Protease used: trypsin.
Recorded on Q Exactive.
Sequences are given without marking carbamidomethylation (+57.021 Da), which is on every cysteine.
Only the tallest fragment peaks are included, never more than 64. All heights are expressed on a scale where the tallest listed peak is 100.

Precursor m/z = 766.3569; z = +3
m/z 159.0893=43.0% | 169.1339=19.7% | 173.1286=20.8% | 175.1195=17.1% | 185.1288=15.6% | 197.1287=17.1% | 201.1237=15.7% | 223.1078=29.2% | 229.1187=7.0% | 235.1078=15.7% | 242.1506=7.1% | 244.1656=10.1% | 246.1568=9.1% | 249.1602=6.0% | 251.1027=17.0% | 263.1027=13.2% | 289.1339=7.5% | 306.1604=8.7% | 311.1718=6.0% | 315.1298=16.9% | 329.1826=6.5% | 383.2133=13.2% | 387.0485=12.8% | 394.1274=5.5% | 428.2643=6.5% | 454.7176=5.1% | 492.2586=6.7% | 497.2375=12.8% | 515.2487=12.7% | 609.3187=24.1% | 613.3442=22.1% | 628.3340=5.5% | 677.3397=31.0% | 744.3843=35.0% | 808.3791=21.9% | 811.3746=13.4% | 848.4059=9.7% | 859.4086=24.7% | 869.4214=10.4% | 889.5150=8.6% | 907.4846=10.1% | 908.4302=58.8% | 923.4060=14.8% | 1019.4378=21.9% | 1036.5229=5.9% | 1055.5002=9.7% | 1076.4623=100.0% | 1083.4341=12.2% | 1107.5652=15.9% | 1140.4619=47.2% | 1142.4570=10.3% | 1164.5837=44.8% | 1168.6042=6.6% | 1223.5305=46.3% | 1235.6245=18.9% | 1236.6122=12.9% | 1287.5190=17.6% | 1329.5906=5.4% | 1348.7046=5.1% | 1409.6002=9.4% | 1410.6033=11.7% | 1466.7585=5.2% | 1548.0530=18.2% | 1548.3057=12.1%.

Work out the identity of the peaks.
{"y1": 175.1195, "y2": 246.1568, "y4": 492.2586, "y6": 677.3397, "y7": 808.3791, "y8": 923.4060, "y9": 1083.4341, "y10": 1140.4619, "y11": 1287.5190, "b2": 201.1237, "b3": 329.1826, "b5": 515.2487, "b6": 628.3340, "y4-CH4SO": 428.2643, "y6-CH4SO": 613.3442, "y7-CH4SO": 744.3843, "y8-CH4SO": 859.4086, "y9-CH4SO": 1019.4378, "y10-CH4SO": 1076.4623, "y11-CH4SO": 1223.5305, "b3-H2O": 311.1718, "b5-H2O": 497.2375, "a2": 173.1286, "int(QEG)": 315.1298, "immonium W": 159.0893}

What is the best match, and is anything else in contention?
  SIQEGIPVWFGCDMGQM(ox)VAR, probability 99%
Looks chimeric with: IALAGAENINMFLR/2 at m/z 766.91, with b2 185.1288, y7 907.4846, y8 1036.5229, y9 1107.5652, y10 1164.5837, y11 1235.6245, y12 1348.7046